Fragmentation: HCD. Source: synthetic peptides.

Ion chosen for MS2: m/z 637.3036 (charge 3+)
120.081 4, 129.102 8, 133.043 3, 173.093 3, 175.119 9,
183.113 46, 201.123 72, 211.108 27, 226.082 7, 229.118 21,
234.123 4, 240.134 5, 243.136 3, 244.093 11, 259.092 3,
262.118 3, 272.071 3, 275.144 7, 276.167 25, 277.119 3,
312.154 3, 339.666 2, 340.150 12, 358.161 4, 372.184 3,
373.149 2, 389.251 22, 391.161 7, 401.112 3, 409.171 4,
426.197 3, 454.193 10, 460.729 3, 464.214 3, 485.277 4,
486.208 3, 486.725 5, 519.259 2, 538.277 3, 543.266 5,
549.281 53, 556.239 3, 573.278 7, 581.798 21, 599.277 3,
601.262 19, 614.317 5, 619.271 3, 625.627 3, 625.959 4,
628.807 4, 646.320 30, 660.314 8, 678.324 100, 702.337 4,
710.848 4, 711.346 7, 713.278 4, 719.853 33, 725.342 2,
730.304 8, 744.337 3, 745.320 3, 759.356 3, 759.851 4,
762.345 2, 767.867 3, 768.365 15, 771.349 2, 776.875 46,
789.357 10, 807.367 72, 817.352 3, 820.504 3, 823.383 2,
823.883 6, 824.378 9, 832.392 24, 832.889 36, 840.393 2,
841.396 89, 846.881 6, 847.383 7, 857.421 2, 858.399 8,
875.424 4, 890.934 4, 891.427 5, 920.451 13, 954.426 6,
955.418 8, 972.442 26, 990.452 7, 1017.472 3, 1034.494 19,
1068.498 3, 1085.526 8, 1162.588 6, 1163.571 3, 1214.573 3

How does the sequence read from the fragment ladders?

Given a precursor m/z of 637.3036 and a charge of 3+, the neutral mass equals 1908.889 Da.

We read the y series from the C-terminus, starting from water plus a proton (19.018):
y1 175.119: +156.101 = R
y2 276.167: +101.048 = T
y3 389.251: +113.084 = L/I
y4 549.281: +160.030 = C(+57.02)
y5 678.324: +129.043 = E
y6 807.367: +129.043 = E
y7 920.451: +113.084 = L/I
y8 1034.494: +114.043 = N
y9 1162.588: +128.094 = K
Last y ion to whole peptide (MH+): 747.31 = residues left unassigned

b ions: N-terminus first, starting mass one proton (1.007):
b2 229.118: +228.111 = possibly D + L/I, or E + V, or M + P (order not shown)
b3 358.161: +129.043 = E
b5 619.271: +261.110 = possibly F + N (order not shown)
b? 990.452: +371.181 = residues left unassigned

Given the precursor mass, the b ion at 619.271 and the y ion at 1162.588 break bonds that are 129.04 apart: E

Reading, N- to C-terminus: <228.111>E<261.110>EKNLEEC[Carbamidomethyl]LTR (unresolved stretches are given as masses). Read L as L or I.

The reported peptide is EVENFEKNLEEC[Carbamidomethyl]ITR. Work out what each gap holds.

228.111: EV, 228.111 by calculation
261.110: NF, 261.111 by calculation
Its calculated mass is 1908.889 Da, and the precursor gives 1908.889.

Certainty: 99%
What each peak is: 120.081 [immonium F], 133.043 [immonium C(cam)], 175.119 [y1], 201.123 [a2], 211.108 [b2-18], 226.082 [internal-EN-18], 229.118 [b2], 234.123 [internal-NF-28], 243.136 [internal-LE], 244.093 [internal-EN], 259.092 [internal-EE], 262.118 [internal-NF], 275.144 [y4^2+], 276.167 [y2], 277.119 [internal-FE], 339.666 [y5^2+], 340.150 [b3-18], 358.161 [b3], 373.149 [internal-ENF-18], 389.251 [y3], 391.161 [internal-ENF], 454.193 [b4-18], 460.729 [y7^2+], 486.725 [b8-18^2+], 519.259 [internal-NFEK], 543.266 [b9-18^2+], 549.281 [y4], 581.798 [y9^2+], 601.262 [b5-18], 619.271 [b5], 646.320 [y10^2+], 660.314 [y5-18], 678.324 [y5], 710.848 [y11-18^2+], 711.346 [y11-17^2+], 719.853 [y11^2+], 730.304 [b6-18], 767.867 [y12-18^2+], 768.365 [y12-17^2+], 776.875 [y12^2+], 789.357 [y6-18], 807.367 [y6], 832.392 [y13-18^2+], 832.889 [y13-17^2+], 841.396 [y13^2+], 858.399 [b7-18], 890.934 [y14^2+], 920.451 [y7], 972.442 [b8-18], 990.452 [b8], 1017.472 [y8-17], 1034.494 [y8], 1085.526 [b9-18], 1162.588 [y9], 1214.573 [b10-18]